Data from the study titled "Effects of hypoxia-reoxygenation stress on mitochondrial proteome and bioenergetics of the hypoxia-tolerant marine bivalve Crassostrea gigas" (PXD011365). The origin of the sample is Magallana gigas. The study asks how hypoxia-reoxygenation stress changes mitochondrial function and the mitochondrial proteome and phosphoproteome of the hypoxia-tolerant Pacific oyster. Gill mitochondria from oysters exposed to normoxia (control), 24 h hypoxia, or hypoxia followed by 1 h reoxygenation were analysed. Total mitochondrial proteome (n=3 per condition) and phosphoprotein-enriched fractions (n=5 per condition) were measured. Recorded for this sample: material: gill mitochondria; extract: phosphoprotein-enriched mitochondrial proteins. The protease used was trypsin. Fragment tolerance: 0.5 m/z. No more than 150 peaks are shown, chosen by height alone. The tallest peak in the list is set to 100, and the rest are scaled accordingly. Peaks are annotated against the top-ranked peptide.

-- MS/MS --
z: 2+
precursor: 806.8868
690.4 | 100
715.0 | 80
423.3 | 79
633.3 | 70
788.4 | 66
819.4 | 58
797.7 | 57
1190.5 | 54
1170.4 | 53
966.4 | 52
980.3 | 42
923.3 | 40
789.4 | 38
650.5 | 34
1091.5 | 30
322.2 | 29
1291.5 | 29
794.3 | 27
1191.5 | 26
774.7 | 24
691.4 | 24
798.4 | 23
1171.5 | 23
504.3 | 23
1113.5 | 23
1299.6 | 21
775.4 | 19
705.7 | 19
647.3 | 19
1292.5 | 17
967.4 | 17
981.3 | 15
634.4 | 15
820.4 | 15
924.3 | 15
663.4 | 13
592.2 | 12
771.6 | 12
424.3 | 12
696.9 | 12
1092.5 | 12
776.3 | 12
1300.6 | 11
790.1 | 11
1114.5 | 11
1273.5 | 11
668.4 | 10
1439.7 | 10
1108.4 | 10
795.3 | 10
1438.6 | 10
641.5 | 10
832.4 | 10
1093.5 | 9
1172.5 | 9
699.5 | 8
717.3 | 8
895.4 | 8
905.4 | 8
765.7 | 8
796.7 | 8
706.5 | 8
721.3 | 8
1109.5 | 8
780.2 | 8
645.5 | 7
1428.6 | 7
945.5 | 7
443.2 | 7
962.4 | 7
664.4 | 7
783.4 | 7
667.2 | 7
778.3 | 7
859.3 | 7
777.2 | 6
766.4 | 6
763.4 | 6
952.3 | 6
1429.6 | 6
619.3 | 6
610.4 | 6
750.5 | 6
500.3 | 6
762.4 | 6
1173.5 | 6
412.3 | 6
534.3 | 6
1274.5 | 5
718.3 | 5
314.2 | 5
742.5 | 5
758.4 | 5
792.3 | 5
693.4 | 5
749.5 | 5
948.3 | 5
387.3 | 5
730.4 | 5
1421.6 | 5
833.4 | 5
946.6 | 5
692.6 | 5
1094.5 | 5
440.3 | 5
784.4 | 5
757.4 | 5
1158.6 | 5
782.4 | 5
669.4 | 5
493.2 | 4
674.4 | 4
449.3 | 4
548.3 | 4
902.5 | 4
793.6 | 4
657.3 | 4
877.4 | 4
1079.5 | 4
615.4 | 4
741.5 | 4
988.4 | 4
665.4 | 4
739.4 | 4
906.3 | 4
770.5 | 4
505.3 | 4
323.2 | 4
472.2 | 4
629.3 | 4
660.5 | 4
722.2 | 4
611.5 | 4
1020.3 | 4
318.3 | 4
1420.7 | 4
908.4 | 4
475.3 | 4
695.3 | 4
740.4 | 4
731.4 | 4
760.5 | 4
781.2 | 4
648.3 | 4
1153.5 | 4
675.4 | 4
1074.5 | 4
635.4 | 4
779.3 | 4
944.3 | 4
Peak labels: y_2 = 322.2; y_3 = 423.3; y_5 = 633.3; y_6 = 690.4; y_7 = 819.4; y_8 = 966.4; y_9 = 1113.5; y_10 = 1170.4; y_11 = 1299.6; y_11^2 = 650.5; y_12 = 1428.6; y_12^2 = 715.0; y_13^2 = 771.6; b_3 = 314.2; b_4 = 443.2; b_5 = 500.3; b_6 = 647.3; b_7 = 794.3; b_8 = 923.3; b_9 = 980.3; b_11 = 1190.5; b_12 = 1291.5; b_13 = 1438.6; y_10-NH3 = 1153.5; b_6-H2O = 629.3; b_9-H2O = 962.4; b_12-H2O = 1273.5; a_5 = 472.2; a_8 = 895.4; parent-H2O^2 = 797.7; y_3 13C = 424.3; y_5 13C = 634.4; b_6 13C = 648.3; y_6 13C = 691.4; b_7 13C = 795.3; y_7 13C = 820.4; b_8 13C = 924.3; y_8 13C = 967.4; b_9 13C = 981.3; y_9 13C = 1114.5; y_10 13C = 1171.5; b_11 13C = 1191.5; b_12-H2O 13C = 1274.5; b_12 13C = 1292.5; y_11 13C = 1300.6; y_12 13C = 1429.6; b_13 13C = 1439.7
Proposed peptide: AIEEGFM[Oxidation]EGPLTFR
Certainty: 99%
Backbone bonds with an ion: 12 of 13
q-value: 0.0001